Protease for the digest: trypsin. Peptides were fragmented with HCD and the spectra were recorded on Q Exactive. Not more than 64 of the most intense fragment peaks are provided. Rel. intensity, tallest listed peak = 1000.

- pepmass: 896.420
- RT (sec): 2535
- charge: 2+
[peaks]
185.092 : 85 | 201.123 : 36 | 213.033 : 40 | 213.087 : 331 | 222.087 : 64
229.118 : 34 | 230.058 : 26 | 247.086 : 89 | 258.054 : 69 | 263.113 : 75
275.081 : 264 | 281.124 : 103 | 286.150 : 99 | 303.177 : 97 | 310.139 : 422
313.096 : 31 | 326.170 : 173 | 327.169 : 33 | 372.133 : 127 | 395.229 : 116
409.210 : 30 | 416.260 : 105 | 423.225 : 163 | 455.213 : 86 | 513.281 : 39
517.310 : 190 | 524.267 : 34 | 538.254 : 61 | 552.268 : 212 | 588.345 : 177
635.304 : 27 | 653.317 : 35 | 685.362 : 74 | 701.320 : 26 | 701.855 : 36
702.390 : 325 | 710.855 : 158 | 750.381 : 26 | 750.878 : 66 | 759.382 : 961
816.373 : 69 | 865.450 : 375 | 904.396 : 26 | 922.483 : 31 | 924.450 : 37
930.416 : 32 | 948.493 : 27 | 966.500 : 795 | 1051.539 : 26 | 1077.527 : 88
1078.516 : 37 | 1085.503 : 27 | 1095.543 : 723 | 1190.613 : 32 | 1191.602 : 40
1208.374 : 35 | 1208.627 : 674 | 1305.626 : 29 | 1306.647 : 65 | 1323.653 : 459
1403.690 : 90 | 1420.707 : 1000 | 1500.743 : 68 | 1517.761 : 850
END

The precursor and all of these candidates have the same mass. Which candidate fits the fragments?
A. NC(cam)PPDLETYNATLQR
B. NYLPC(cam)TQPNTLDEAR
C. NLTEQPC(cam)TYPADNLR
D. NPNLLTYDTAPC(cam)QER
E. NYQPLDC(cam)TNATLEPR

Candidate A: NC(cam)PPDLETYNATLQR.

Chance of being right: 0.99
Matched peaks: internal PD-CO at 185.09, internal DL-CO at 201.12, internal PD at 213.09, internal DL at 229.12, a2 at 247.09, b2-NH3 at 258.05, b2 at 275.08, y2-NH3 at 286.15, y2 at 303.18, internal PPD at 310.14, internal PDL at 326.17, b3 at 372.13, y3 at 416.26, internal PPDL at 423.23, internal PDLE at 455.21, y4 at 517.31, internal PPDLE at 552.27, y5 at 588.35, internal PPDLET at 653.32, y6-NH3 at 685.36, y12-H2O²⁺ at 701.86, y6 at 702.39, y12²⁺ at 710.86, y13-H2O²⁺ at 750.38, y13²⁺ at 759.38, y7 at 865.45, y8-H2O at 948.49, y8 at 966.50, y9-H2O at 1077.53, y9-NH3 at 1078.52, y9 at 1095.54, y10-H2O at 1190.61, y10-NH3 at 1191.60, y10 at 1208.63, y11 at 1323.65, y12-NH3 at 1403.69, y12 at 1420.71, y13-NH3 at 1500.74, y13 at 1517.76